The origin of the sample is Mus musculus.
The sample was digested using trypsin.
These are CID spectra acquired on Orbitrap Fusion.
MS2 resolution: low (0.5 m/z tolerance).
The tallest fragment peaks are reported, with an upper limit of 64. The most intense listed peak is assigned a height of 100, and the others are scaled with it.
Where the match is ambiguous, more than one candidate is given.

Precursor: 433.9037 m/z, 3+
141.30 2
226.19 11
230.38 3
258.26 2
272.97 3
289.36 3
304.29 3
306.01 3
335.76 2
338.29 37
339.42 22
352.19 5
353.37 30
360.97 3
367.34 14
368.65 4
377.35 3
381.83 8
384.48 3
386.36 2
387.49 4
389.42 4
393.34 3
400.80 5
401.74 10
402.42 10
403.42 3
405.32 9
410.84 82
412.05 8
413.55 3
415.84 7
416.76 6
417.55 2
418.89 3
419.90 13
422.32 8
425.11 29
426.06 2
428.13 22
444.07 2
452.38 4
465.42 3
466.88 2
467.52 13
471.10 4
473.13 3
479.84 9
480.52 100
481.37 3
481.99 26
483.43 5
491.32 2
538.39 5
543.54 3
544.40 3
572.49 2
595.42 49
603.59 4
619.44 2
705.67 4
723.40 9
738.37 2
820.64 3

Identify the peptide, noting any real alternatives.
[+229.1629]-HLPQGAEYR
How sure: confident, 99%

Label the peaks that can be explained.
338.29: y2
538.39: y4
595.42: y5
723.40: y6
820.64: y7
410.84: y7^2
467.52: y8^2
367.34: b1
480.52: b2
705.67: b4
381.83: b5^2
481.99: b7^2
401.74: y7-H2O^2
452.38: a2
353.37: b4^2 or y6-H2O^2
428.13: p-H2O^3
481.37: b2 M+1

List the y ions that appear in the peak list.
y2, y4, y5, y6, y7 and y8.

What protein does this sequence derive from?
Titin (Ttn, A2ASS6), residues 31885 to 31893.

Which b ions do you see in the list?
b1, b2, b4, b5 and b7.